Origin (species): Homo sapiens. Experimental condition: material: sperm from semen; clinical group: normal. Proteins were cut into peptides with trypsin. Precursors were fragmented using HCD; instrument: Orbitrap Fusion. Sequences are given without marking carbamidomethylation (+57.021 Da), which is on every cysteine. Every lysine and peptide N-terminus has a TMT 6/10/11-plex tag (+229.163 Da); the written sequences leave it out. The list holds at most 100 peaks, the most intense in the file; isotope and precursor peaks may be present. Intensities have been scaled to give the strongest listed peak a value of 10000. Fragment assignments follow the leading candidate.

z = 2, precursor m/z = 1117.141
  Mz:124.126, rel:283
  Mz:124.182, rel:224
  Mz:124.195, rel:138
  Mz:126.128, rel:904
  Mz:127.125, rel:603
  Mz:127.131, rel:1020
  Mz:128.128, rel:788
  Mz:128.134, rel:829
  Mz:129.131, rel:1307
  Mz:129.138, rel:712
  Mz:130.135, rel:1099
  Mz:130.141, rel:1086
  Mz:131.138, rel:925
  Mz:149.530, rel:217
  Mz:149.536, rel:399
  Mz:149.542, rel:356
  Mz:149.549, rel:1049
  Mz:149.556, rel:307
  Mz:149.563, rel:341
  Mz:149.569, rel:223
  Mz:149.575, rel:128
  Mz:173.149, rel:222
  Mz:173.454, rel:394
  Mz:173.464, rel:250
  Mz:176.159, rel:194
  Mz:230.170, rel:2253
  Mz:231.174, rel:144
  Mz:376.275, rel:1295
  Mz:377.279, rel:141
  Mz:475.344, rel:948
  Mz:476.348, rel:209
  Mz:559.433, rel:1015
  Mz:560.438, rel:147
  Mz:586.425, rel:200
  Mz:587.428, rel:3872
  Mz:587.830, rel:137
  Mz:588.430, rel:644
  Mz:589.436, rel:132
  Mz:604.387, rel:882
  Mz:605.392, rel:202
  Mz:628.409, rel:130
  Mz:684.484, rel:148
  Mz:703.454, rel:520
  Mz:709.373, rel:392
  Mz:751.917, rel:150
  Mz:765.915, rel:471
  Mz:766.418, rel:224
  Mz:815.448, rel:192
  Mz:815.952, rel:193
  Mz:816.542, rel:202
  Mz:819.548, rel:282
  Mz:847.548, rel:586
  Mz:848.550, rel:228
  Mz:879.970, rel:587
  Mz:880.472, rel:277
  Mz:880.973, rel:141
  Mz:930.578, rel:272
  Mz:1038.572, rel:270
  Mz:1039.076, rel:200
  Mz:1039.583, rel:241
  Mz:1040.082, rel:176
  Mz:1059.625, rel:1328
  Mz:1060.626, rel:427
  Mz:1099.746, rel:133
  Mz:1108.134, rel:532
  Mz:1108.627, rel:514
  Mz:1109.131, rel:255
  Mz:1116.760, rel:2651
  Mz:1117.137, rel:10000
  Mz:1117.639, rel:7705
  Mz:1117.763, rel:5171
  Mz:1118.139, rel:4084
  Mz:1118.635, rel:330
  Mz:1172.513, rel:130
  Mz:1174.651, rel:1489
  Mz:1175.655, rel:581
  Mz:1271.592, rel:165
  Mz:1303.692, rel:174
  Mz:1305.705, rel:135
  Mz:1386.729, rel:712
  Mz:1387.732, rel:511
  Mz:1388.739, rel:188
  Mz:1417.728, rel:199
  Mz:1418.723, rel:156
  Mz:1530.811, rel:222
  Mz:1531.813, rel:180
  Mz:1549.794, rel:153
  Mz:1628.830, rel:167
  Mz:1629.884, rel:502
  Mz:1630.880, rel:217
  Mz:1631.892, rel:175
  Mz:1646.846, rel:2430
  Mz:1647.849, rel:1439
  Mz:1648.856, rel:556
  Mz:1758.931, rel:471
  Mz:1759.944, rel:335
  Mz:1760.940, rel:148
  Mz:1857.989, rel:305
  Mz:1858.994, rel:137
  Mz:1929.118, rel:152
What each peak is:
376.275  y1 +K
475.344  y2 +V
604.387  y3 +E
703.454  y4 +V
816.542  y5 +L
930.578  y6 +N
1386.729  y10
1549.794  y11 +Y
1646.846  y12 +P
587.428  b1 +K
684.484  b2 +P
847.548  b3 +Y
1059.625  b5 +PD
1174.651  b6 +D
587.830  b6^2
1303.692  b7 +E
1417.728  b8 +N
709.373  b8^2
1530.811  b9 +L
765.915  b9^2
1629.884  b10 +V
815.448  b10^2
1758.931  b11 +E
879.970  b11^2
1857.989  b12 +V
1628.830  y12-18
559.433  a1
819.548  a3
1108.134  prec-18^2
1117.137  prec^2
230.170  cleaved tag
126.128  tag reporter
127.125  tag reporter
127.131  tag reporter
128.128  tag reporter
128.134  tag reporter
129.131  tag reporter
129.138  tag reporter
130.135  tag reporter
130.141  tag reporter
131.138  tag reporter
231.174  cleaved tag iso1
377.279  y1 iso1
476.348  y2 iso1
560.438  a1 iso1
588.430  b1 iso1
589.436  b1 iso2
605.392  y3 iso1
766.418  b9^2 iso1
815.952  b10^2 iso1
848.550  b3 iso1
880.472  b11^2 iso1
880.973  b11^2 iso2
1060.626  b5 iso1
1108.627  prec-18^2 iso1
1109.131  prec-18^2 iso2
1117.639  prec^2 iso1
1118.139  prec^2 iso2
1118.635  prec^2 iso3
1175.655  b6 iso1
1387.732  y10 iso1
1388.739  y10 iso2
1418.723  b8 iso1
1531.813  b9 iso1
1630.880  b10 iso1
1631.892  b10 iso2
1647.849  y12 iso1
1648.856  y12 iso2
1759.944  b11 iso1
1760.940  b11 iso2
1858.994  b12 iso1
Peptide call: KPYPDDENLVEVK
Conf.: almost certain, 99%
Modified residues: only the fixed ones
Calculated monoisotopic mass: 2232.2610 Da
Backbone bonds with an ion: 11 of 12
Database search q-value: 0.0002
Stretches of unproven order: P4-D5